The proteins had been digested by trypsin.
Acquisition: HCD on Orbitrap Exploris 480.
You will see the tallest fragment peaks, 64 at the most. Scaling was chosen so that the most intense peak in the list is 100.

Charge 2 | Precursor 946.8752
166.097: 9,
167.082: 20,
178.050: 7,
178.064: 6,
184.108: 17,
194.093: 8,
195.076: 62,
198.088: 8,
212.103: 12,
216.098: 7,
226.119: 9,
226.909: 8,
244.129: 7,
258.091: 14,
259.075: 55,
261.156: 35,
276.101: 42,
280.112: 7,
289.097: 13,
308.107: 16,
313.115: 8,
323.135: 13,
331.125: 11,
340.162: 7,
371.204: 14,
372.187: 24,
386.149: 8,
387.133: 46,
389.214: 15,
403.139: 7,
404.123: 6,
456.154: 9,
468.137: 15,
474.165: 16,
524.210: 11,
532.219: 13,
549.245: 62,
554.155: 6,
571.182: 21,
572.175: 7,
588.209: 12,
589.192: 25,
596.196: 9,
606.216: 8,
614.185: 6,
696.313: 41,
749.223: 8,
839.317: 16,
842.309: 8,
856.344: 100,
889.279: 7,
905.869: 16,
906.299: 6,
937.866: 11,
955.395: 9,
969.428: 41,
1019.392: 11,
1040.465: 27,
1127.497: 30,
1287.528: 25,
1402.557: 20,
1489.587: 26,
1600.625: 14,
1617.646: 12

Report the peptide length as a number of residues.
Peptide length = 15 residues.

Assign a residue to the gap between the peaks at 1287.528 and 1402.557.
The peaks are 115.029 apart, matching aspartate (D) with residue mass 115.027.

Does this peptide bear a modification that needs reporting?
Yes, record oxidation on M2, carbamidomethylation on C6, carbamidomethylation on C10 and carbamidomethylation on C12.

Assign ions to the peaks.
y2 +NK at 261.156, y3 +Q at 389.214, y4 +C(cam) at 549.245, y5 +F at 696.313, y6 +C(cam) at 856.344, y7 +I at 969.428, y8 +A at 1040.465, y9 +S at 1127.497, y10 +C(cam) at 1287.528, y11 +D at 1402.557, y12 +S at 1489.587, y13 +Q at 1617.646, b2 +QM(ox) at 276.101, b5 +QSD at 606.216, y2-NH3 at 244.129, y3-H2O at 371.204, y3-NH3 at 372.187, y4-NH3 at 532.219, y6-NH3 at 839.317, y13-NH3 at 1600.625, b2-CH4SO at 212.103, b2-H2O at 258.091, b2-NH3 at 259.075, b3-CH4SO at 340.162, b3-H2O at 386.149, b3-NH3 at 387.133, b4-NH3 at 474.165, b5-H2O at 588.209, b5-NH3 at 589.192, b6-NH3 at 749.223, b9-H2O at 1019.392, precursor-H2O++ at 937.866, int. QS-H2O at 198.088, int. QS at 216.098, int. C(cam)F-CO at 280.112, int. C(cam)Q at 289.097, int. C(cam)F at 308.107, int. QSD-H2O at 313.115, int. QSD at 331.125, int. C(cam)QN at 403.139, int. C(cam)FC(cam) at 468.137, int. C(cam)FC(cam)Q at 596.196

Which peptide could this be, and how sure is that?
* QM(ox)QSDC(cam)SAIC(cam)FC(cam)QNK (99%)

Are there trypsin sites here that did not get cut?
None.

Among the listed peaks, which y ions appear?
y2, y3, y4, y5, y6, y7, y8, y9, y10, y11, y12 and y13.